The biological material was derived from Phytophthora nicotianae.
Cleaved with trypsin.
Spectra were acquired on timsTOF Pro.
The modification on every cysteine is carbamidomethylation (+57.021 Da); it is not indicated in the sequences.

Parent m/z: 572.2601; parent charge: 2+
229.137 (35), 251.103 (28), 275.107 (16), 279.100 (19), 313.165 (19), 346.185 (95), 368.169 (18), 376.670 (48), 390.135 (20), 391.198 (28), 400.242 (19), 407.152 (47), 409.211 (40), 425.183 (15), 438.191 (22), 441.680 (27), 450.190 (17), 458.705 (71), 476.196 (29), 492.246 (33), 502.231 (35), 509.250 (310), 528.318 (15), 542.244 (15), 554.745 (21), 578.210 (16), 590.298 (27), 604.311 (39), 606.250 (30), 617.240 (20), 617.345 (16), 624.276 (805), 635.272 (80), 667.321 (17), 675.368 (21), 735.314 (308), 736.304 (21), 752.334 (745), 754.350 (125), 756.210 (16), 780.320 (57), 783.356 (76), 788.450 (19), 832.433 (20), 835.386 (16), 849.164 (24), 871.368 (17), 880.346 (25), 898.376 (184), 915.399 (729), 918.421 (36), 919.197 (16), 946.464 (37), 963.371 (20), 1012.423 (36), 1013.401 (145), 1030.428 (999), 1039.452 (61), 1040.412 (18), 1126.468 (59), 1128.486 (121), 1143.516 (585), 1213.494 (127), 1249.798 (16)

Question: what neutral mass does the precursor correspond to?
1142.506 Da, the result of (m/z minus 1.00728) times 2.

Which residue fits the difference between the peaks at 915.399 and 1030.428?
The separation is 115.029, consistent with aspartate (D) at residue mass 115.027.

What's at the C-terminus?
Residue: arginine (R).

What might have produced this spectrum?
1. IDYQDYGNR: near certain

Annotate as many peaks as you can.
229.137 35 ?
251.103 28 internal-DY-CO
275.107 16 ?
279.100 19 internal-DY
313.165 19 ?
346.185 95 y3
368.169 18 ?
376.670 48 y6 2+
390.135 20 ?
391.198 28 ?
400.242 19 ?
407.152 47 ?
409.211 40 ?
425.183 15 ?
438.191 22 ?
441.680 27 ?
450.190 17 ?
458.705 71 ?
476.196 29 ?
492.246 33 ?
502.231 35 b4-H2O
509.250 310 y4
528.318 15 ?
542.244 15 ?
554.745 21 ?
578.210 16 ?
590.298 27 ?
604.311 39 ?
606.250 30 ?
617.240 20 ?
617.345 16 ?
624.276 805 y5
635.272 80 b5
667.321 17 ?
675.368 21 ?
735.314 308 y6-NH3
736.304 21 ?
752.334 745 y6
754.350 125 ?
756.210 16 ?
780.320 57 b6-H2O
783.356 76 ?
788.450 19 ?
832.433 20 ?
835.386 16 ?
849.164 24 ?
871.368 17 ?
880.346 25 ?
898.376 184 y7-NH3
915.399 729 y7
918.421 36 ?
919.197 16 ?
946.464 37 ?
963.371 20 ?
1012.423 36 y8-H2O
1013.401 145 y8-NH3
1030.428 999 y8
1039.452 61 ?
1040.412 18 ?
1126.468 59 ?
1128.486 121 ?
1143.516 585 precursor
1213.494 127 ?
1249.798 16 ?

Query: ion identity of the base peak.
The annotation at m/z 1030.428 is y8, which stands for the last 8 residues (DYQDYGNR), charge 1+.

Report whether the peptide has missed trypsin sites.
No missed sites.

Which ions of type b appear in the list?
b5.